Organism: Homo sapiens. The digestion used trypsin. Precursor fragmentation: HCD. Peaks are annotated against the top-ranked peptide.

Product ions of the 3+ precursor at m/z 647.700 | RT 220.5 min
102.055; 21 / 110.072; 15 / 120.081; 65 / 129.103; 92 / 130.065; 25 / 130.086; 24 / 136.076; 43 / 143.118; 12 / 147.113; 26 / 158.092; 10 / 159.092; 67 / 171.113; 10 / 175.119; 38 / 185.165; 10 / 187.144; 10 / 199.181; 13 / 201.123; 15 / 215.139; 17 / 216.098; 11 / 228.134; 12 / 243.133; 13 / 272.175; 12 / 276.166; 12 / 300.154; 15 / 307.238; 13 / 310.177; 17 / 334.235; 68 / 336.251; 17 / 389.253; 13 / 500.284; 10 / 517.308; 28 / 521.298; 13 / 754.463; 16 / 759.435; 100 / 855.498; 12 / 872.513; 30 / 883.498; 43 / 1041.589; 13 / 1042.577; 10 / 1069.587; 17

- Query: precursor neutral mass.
  First m/z − 1.00728, then × 3: 1940.078 Da.

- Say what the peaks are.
  175.119 → y(1) +R
276.166 → y(2) +T
389.253 → y(3) +L
517.308 → y(4) +Q
759.435 → y(6) +LE
872.513 → y(7) +I
754.463 → b(6)
883.498 → b(7) +E
1069.587 → b(8) +W
158.092 → y(1)-NH3
500.284 → y(4)-NH3
855.498 → y(7)-NH3
1041.589 → y(8)-NH3
521.298 → y(8)-NH3(2+)
187.144 → int(LT-CO)
215.139 → int(LT)
228.134 → int(LN)
243.133 → int(LE)
102.055 → immonium E
159.092 → immonium W

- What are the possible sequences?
  KRLNLEEWILEQLTR
Reliability: 0.99

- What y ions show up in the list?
  y1, y2, y3, y4, y6 and y7.

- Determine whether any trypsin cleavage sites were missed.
  2, C-terminal to K1 and R2.